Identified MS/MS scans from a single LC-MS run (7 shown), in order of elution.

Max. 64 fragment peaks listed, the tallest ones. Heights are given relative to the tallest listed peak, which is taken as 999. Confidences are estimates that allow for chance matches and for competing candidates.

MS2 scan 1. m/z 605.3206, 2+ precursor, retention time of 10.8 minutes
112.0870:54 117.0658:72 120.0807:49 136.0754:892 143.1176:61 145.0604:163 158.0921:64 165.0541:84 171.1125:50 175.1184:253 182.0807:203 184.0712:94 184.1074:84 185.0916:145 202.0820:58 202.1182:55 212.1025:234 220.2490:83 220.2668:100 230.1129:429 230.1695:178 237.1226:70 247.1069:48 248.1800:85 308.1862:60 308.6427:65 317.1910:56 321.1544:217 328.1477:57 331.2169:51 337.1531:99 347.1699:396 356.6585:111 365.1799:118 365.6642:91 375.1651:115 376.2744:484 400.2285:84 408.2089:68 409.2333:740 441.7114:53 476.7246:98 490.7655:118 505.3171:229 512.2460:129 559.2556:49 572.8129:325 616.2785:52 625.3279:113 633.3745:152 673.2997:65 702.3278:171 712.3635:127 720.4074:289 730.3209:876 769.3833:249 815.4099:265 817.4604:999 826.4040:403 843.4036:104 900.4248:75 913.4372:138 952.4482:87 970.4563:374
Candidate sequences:
- AGTYPSQEK(tmt) (0.99)
Precursor mass error: +2.2 ppm
What each peak is:
112.0870 54 n/a
117.0658 72 n/a
120.0807 49 n/a
136.0754 892 Imm-Y
143.1176 61 n/a
145.0604 163 n/a
158.0921 64 n/a
165.0541 84 n/a
171.1125 50 n/a
175.1184 253 n/a
182.0807 203 n/a
184.0712 94 n/a
184.1074 84 n/a
185.0916 145 int. PS
202.0820 58 n/a
202.1182 55 a3
212.1025 234 b3-H2O
220.2490 83 n/a
220.2668 100 n/a
230.1129 429 b3
230.1695 178 cleaved tag
237.1226 70 n/a
247.1069 48 n/a
248.1800 85 n/a
308.1862 60 n/a
308.6427 65 n/a
317.1910 56 n/a
321.1544 217 n/a
328.1477 57 n/a
331.2169 51 n/a
337.1531 99 n/a
347.1699 396 n/a
356.6585 111 n/a
365.1799 118 n/a
365.6642 91 n/a
375.1651 115 b4-H2O
376.2744 484 y1
400.2285 84 y5-H2O 2+
408.2089 68 n/a
409.2333 740 y5 2+
441.7114 53 n/a
476.7246 98 n/a
490.7655 118 y6 2+
505.3171 229 y2
512.2460 129 n/a
559.2556 49 b6-H2O
572.8129 325 n/a
616.2785 52 n/a
625.3279 113 n/a
633.3745 152 y3
673.2997 65 n/a
702.3278 171 n/a
712.3635 127 n/a
720.4074 289 y4
730.3209 876 n/a
769.3833 249 n/a
815.4099 265 n/a
817.4604 999 y5
826.4040 403 n/a
843.4036 104 n/a
900.4248 75 n/a
913.4372 138 n/a
952.4482 87 n/a
970.4563 374 n/a

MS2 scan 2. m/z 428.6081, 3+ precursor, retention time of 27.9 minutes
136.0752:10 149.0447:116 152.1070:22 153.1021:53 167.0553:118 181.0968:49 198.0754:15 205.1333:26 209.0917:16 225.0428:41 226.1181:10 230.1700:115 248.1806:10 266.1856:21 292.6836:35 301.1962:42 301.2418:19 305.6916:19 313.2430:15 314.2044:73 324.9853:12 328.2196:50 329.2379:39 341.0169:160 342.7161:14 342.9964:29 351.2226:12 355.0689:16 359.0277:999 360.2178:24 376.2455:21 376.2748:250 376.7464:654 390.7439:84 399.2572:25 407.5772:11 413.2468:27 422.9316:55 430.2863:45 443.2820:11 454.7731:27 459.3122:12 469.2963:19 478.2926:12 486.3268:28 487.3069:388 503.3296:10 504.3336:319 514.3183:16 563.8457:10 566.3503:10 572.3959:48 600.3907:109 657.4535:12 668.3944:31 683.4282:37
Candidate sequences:
- (tmt)-VTGLT(-h2o)PQK(tmt) (0.85)
Precursor mass error: +0.8 ppm
What each peak is:
136.0752 10 n/a
149.0447 116 n/a
152.1070 22 n/a
153.1021 53 n/a
167.0553 118 n/a
181.0968 49 n/a
198.0754 15 n/a
205.1333 26 n/a
209.0917 16 n/a
225.0428 41 n/a
226.1181 10 n/a
230.1700 115 cleaved tag
248.1806 10 n/a
266.1856 21 n/a
292.6836 35 y3-NH3 2+
301.1962 42 y3 2+
301.2418 19 a1
305.6916 19 n/a
313.2430 15 n/a
314.2044 73 n/a
324.9853 12 n/a
328.2196 50 n/a
329.2379 39 b1
341.0169 160 n/a
342.7161 14 y4 2+
342.9964 29 n/a
351.2226 12 n/a
355.0689 16 n/a
359.0277 999 n/a
360.2178 24 n/a
376.2455 21 n/a
376.2748 250 y1
376.7464 654 n/a
390.7439 84 y5-NH3 2+
399.2572 25 y5 2+
407.5772 11 n/a
413.2468 27 n/a
422.9316 55 prec-NH3 3+
430.2863 45 b2
443.2820 11 n/a
454.7731 27 n/a
459.3122 12 a3
469.2963 19 b3-H2O
478.2926 12 y7 2+
486.3268 28 y2-H2O
487.3069 388 b3
503.3296 10 n/a
504.3336 319 y2
514.3183 16 n/a
563.8457 10 n/a
566.3503 10 n/a
572.3959 48 a4
600.3907 109 b4
657.4535 12 n/a
668.3944 31 n/a
683.4282 37 b5

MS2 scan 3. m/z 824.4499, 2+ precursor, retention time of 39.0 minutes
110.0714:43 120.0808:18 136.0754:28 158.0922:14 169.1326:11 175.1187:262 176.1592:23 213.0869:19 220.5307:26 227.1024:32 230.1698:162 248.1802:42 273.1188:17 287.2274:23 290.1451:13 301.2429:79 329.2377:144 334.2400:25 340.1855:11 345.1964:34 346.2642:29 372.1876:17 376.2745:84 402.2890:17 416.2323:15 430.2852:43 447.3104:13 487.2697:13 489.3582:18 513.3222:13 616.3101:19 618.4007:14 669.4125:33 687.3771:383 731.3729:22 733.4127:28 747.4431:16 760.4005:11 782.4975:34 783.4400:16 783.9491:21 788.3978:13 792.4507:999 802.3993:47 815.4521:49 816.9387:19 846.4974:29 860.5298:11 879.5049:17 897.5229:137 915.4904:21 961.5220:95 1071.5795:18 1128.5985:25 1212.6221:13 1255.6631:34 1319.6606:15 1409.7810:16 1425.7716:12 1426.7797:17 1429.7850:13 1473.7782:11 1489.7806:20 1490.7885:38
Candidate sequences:
- (tmt)-VTM(ox)GVLN(deam)GIGAVDR (0.99)
Precursor mass error: -0.7 ppm
What each peak is:
110.0714 43 n/a
120.0808 18 n/a
136.0754 28 n/a
158.0922 14 y1-NH3
169.1326 11 n/a
175.1187 262 y1
176.1592 23 n/a
213.0869 19 n/a
220.5307 26 n/a
227.1024 32 n/a
230.1698 162 cleaved tag
248.1802 42 n/a
273.1188 17 y2-NH3
287.2274 23 n/a
290.1451 13 y2
301.2429 79 a1
329.2377 144 b1
334.2400 25 n/a
340.1855 11 n/a
345.1964 34 n/a
346.2642 29 n/a
372.1876 17 y3-NH3
376.2745 84 n/a
402.2890 17 a2
416.2323 15 n/a
430.2852 43 b2
447.3104 13 n/a
487.2697 13 n/a
489.3582 18 n/a
513.3222 13 b3-CH4SO
616.3101 19 n/a
618.4007 14 n/a
669.4125 33 b5-CH4SO
687.3771 383 y7
731.3729 22 n/a
733.4127 28 b5
747.4431 16 n/a
760.4005 11 n/a
782.4975 34 b6-CH4SO
783.4400 16 n/a
783.9491 21 n/a
788.3978 13 n/a
792.4507 999 prec-CH4SO 2+
802.3993 47 y8
815.4521 49 n/a
816.9387 19 n/a
846.4974 29 b6
860.5298 11 n/a
879.5049 17 n/a
897.5229 137 b7-CH4SO
915.4904 21 y9
961.5220 95 b7
1071.5795 18 y11
1128.5985 25 n/a
1212.6221 13 n/a
1255.6631 34 y13-CH4SO
1319.6606 15 y13
1409.7810 16 b13-CH4SO
1425.7716 12 n/a
1426.7797 17 n/a
1429.7850 13 n/a
1473.7782 11 b13
1489.7806 20 n/a
1490.7885 38 n/a

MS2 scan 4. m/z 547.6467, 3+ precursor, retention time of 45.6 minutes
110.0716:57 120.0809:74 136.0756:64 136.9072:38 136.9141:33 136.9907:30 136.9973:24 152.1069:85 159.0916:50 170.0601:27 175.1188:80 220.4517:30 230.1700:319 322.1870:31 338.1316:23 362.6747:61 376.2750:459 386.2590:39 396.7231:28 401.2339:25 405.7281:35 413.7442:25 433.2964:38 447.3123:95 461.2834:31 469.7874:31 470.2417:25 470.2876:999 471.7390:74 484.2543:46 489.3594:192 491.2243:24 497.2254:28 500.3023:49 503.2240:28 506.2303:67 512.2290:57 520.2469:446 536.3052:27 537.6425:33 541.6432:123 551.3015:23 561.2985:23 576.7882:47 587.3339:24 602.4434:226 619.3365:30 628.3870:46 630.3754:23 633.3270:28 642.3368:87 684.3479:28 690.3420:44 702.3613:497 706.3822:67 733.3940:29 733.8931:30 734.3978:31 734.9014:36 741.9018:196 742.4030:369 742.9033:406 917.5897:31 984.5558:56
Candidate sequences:
- (tmt)-GGGVSDISDLLK(tmt) with a sodium ion in place of a proton (+21.982 Da) (unlocalised) (0.90)
What each peak is:
110.0716 57 n/a
120.0809 74 n/a
136.0756 64 n/a
136.9072 38 n/a
136.9141 33 n/a
136.9907 30 n/a
136.9973 24 n/a
152.1069 85 n/a
159.0916 50 n/a
170.0601 27 n/a
175.1188 80 n/a
220.4517 30 n/a
230.1700 319 cleaved tag
322.1870 31 n/a
338.1316 23 int. ISD(na)
362.6747 61 n/a
376.2750 459 y1
386.2590 39 n/a
396.7231 28 n/a
401.2339 25 b3
405.7281 35 n/a
413.7442 25 y5 2+
433.2964 38 n/a
447.3123 95 n/a
461.2834 31 y6-H2O 2+
469.7874 31 n/a
470.2417 25 n/a
470.2876 999 y6 2+
471.7390 74 n/a
484.2543 46 n/a
489.3594 192 y2
491.2243 24 n/a
497.2254 28 n/a
500.3023 49 b4
503.2240 28 n/a
506.2303 67 n/a
512.2290 57 n/a
520.2469 446 n/a
536.3052 27 n/a
537.6425 33 n/a
541.6432 123 prec-H2O 3+
551.3015 23 n/a
561.2985 23 n/a
576.7882 47 n/a
587.3339 24 b5
602.4434 226 y3
619.3365 30 n/a
628.3870 46 n/a
630.3754 23 n/a
633.3270 28 n/a
642.3368 87 n/a
684.3479 28 b6-H2O
690.3420 44 n/a
702.3613 497 b6
706.3822 67 n/a
733.3940 29 n/a
733.8931 30 n/a
734.3978 31 n/a
734.9014 36 n/a
741.9018 196 n/a
742.4030 369 n/a
742.9033 406 n/a
917.5897 31 n/a
984.5558 56 n/a

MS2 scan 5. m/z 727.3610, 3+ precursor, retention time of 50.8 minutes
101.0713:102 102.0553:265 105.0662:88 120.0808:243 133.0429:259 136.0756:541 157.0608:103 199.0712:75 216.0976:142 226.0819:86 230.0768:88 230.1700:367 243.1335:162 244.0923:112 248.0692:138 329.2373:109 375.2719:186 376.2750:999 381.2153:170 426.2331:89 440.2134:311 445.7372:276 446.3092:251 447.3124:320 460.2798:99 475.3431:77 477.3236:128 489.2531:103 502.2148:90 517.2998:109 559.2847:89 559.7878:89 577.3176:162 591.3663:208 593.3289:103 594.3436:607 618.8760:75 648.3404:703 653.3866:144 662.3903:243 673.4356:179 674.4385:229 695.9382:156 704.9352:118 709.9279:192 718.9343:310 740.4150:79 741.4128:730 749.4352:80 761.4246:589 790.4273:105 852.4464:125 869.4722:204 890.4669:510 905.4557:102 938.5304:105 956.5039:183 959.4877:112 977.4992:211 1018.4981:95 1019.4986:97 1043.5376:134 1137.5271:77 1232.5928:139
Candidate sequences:
- (tmt)-VMGMLESC(cam)SSQFW(diox)K(tmt) (0.90)
Precursor mass error: +4.3 ppm
What each peak is:
101.0713 102 Imm-Q
102.0553 265 Imm-E
105.0662 88 n/a
120.0808 243 Imm-F
133.0429 259 Imm-C(cam)
136.0756 541 n/a
157.0608 103 n/a
199.0712 75 n/a
216.0976 142 int. SQ
226.0819 86 n/a
230.0768 88 n/a
230.1700 367 cleaved tag
243.1335 162 int. LE
244.0923 112 n/a
248.0692 138 int. SC(cam)
329.2373 109 b1
375.2719 186 n/a
376.2750 999 y1
381.2153 170 n/a
426.2331 89 n/a
440.2134 311 n/a
445.7372 276 n/a
446.3092 251 n/a
447.3124 320 n/a
460.2798 99 b2
475.3431 77 n/a
477.3236 128 n/a
489.2531 103 n/a
502.2148 90 n/a
517.2998 109 b3
559.2847 89 n/a
559.7878 89 n/a
577.3176 162 y2-NH3
591.3663 208 n/a
593.3289 103 n/a
594.3436 607 y2
618.8760 75 n/a
648.3404 703 b4
653.3866 144 n/a
662.3903 243 n/a
673.4356 179 n/a
674.4385 229 n/a
695.9382 156 n/a
704.9352 118 n/a
709.9279 192 n/a
718.9343 310 n/a
740.4150 79 n/a
741.4128 730 y3
749.4352 80 n/a
761.4246 589 b5
790.4273 105 n/a
852.4464 125 y4-NH3
869.4722 204 y4
890.4669 510 b6
905.4557 102 n/a
938.5304 105 n/a
956.5039 183 y5
959.4877 112 b7-H2O
977.4992 211 b7
1018.4981 95 n/a
1019.4986 97 n/a
1043.5376 134 y6
1137.5271 77 b8
1232.5928 139 n/a

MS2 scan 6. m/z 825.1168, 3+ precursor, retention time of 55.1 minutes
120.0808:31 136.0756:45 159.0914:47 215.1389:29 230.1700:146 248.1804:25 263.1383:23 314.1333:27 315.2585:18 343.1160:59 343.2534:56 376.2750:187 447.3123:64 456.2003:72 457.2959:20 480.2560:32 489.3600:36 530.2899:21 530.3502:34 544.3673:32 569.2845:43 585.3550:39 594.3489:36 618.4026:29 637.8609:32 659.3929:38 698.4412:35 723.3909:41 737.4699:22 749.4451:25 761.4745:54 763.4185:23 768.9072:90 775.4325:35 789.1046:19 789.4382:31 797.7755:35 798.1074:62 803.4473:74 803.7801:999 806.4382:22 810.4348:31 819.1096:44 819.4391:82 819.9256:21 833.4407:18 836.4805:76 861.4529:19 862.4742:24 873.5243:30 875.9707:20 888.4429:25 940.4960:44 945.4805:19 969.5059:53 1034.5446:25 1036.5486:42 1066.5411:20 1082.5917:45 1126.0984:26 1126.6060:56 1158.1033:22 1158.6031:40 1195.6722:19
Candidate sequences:
- (tmt)-LNQIGTVTETLDTIEM(ox)AK(tmt) + a sodium ion in place of a proton (+21.982 Da) (site open) (0.90)
What each peak is:
120.0808 31 n/a
136.0756 45 n/a
159.0914 47 n/a
215.1389 29 n/a
230.1700 146 cleaved tag
248.1804 25 n/a
263.1383 23 n/a
314.1333 27 n/a
315.2585 18 a1
343.1160 59 n/a
343.2534 56 b1
376.2750 187 y1
447.3123 64 y2
456.2003 72 n/a
457.2959 20 b2
480.2560 32 n/a
489.3600 36 n/a
530.2899 21 n/a
530.3502 34 y3-CH4SO
544.3673 32 n/a
569.2845 43 n/a
585.3550 39 b3
594.3489 36 y3
618.4026 29 n/a
637.8609 32 n/a
659.3929 38 y4-CH4SO
698.4412 35 b4
723.3909 41 y4
737.4699 22 n/a
749.4451 25 n/a
761.4745 54 n/a
763.4185 23 n/a
768.9072 90 n/a
775.4325 35 n/a
789.1046 19 n/a
789.4382 31 n/a
797.7755 35 n/a
798.1074 62 n/a
803.4473 74 n/a
803.7801 999 prec-CH4SO 3+
806.4382 22 n/a
810.4348 31 n/a
819.1096 44 prec-H2O 3+
819.4391 82 prec-NH3 3+
819.9256 21 n/a
833.4407 18 n/a
836.4805 76 y5
861.4529 19 n/a
862.4742 24 n/a
873.5243 30 y6-CH4SO
875.9707 20 n/a
888.4429 25 y14 2+
940.4960 44 n/a
945.4805 19 n/a
969.5059 53 n/a
1034.5446 25 n/a
1036.5486 42 n/a
1066.5411 20 n/a
1082.5917 45 n/a
1126.0984 26 n/a
1126.6060 56 n/a
1158.1033 22 n/a
1158.6031 40 n/a
1195.6722 19 n/a

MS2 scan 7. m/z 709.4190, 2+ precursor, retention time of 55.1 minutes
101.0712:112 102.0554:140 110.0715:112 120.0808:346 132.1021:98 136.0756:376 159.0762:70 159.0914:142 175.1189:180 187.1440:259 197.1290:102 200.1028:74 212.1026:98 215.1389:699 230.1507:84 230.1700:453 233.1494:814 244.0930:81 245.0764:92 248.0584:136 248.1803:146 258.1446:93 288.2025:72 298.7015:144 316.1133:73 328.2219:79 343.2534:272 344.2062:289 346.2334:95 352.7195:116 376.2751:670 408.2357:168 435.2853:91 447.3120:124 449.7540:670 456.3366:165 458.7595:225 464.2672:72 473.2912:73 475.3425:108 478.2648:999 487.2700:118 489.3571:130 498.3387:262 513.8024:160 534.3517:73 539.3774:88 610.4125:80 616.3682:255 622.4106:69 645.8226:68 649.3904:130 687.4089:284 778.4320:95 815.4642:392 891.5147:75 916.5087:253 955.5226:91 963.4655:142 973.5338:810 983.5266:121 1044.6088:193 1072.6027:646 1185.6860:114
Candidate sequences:
- (tmt)-ILC(cam)AQTGVITL (0.99)
Precursor mass error: +1.5 ppm
What each peak is:
101.0712 112 Imm-Q
102.0554 140 n/a
110.0715 112 n/a
120.0808 346 n/a
132.1021 98 y1
136.0756 376 n/a
159.0762 70 n/a
159.0914 142 n/a
175.1189 180 n/a
187.1440 259 n/a
197.1290 102 n/a
200.1028 74 n/a
212.1026 98 n/a
215.1389 699 y2-H2O
230.1507 84 n/a
230.1700 453 cleaved tag
233.1494 814 y2
244.0930 81 n/a
245.0764 92 n/a
248.0584 136 n/a
248.1803 146 n/a
258.1446 93 int. TGV
288.2025 72 n/a
298.7015 144 n/a
316.1133 73 n/a
328.2219 79 y3-H2O
343.2534 272 b1
344.2062 289 n/a
346.2334 95 y3
352.7195 116 n/a
376.2751 670 n/a
408.2357 168 n/a
435.2853 91 n/a
447.3120 124 n/a
449.7540 670 n/a
456.3366 165 b2
458.7595 225 n/a
464.2672 72 n/a
473.2912 73 n/a
475.3425 108 n/a
478.2648 999 n/a
487.2700 118 n/a
489.3571 130 n/a
498.3387 262 n/a
513.8024 160 n/a
534.3517 73 n/a
539.3774 88 n/a
610.4125 80 n/a
616.3682 255 b3
622.4106 69 n/a
645.8226 68 n/a
649.3904 130 n/a
687.4089 284 b4
778.4320 95 n/a
815.4642 392 b5
891.5147 75 n/a
916.5087 253 b6
955.5226 91 b7-H2O
963.4655 142 n/a
973.5338 810 b7
983.5266 121 n/a
1044.6088 193 a8
1072.6027 646 b8
1185.6860 114 b9

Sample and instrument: Material from Oceanidesulfovibrio marinus was analysed. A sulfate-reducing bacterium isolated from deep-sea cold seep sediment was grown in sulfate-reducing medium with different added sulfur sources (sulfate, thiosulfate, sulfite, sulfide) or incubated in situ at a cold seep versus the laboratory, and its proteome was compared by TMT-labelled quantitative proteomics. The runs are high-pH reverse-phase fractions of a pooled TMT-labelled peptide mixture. The proteins underwent trypsin digestion. Acquisition details: instrument Q Exactive Plus, fragmentation HCD.